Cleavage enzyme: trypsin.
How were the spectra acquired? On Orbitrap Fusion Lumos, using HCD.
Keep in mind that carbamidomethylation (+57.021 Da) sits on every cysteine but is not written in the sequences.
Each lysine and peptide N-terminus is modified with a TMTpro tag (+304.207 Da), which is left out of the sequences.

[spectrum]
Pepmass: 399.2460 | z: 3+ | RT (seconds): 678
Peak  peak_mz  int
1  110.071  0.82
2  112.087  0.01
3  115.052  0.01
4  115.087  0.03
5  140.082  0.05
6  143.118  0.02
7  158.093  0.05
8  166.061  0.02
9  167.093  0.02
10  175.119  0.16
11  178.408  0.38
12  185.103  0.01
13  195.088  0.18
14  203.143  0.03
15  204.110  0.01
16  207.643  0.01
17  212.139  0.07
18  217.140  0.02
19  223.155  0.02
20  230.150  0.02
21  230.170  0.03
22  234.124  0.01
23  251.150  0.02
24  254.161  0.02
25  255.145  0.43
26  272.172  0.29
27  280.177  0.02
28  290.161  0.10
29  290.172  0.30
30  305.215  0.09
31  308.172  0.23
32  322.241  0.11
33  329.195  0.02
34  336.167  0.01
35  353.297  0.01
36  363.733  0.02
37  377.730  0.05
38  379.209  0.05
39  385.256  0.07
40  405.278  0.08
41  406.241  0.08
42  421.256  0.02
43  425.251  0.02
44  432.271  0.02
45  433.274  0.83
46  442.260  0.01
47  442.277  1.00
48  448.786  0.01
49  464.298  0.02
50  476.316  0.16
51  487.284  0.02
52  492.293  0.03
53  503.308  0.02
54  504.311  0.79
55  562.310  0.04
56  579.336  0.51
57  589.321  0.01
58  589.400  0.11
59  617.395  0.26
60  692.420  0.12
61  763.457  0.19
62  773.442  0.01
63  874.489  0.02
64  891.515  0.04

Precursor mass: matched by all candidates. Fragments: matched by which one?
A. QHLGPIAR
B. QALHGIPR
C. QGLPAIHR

Option: B; peptide: QALHGIPR. Matching the b and y ions to the spectrum gives 3 for A, 13 for B and 3 for C.

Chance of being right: 99%
Assigned peaks:
m/z 175.119: y1
m/z 272.172: y2
m/z 385.256: y3
m/z 442.277: y4
m/z 579.336: y5
m/z 290.172: y5^2+
m/z 692.420: y6
m/z 763.457: y7
m/z 433.274: b1
m/z 504.311: b2
m/z 617.395: b3
m/z 377.730: b4^2+
m/z 406.241: b5^2+
m/z 158.093: y1-17
m/z 254.161: y2-18
m/z 255.145: y2-17
m/z 425.251: y4-17
m/z 562.310: y5-17
m/z 487.284: b2-17
m/z 405.278: a1
m/z 476.316: a2
m/z 589.400: a3
m/z 167.093: internal HG-28
m/z 195.088: internal HG
m/z 223.155: internal LH-28
m/z 251.150: internal LH
m/z 308.172: internal LHG
m/z 379.209: internal ALHG
m/z 421.256: internal LHGI
m/z 110.071: immonium H
m/z 112.087: immonium R-17
m/z 305.215: tag ion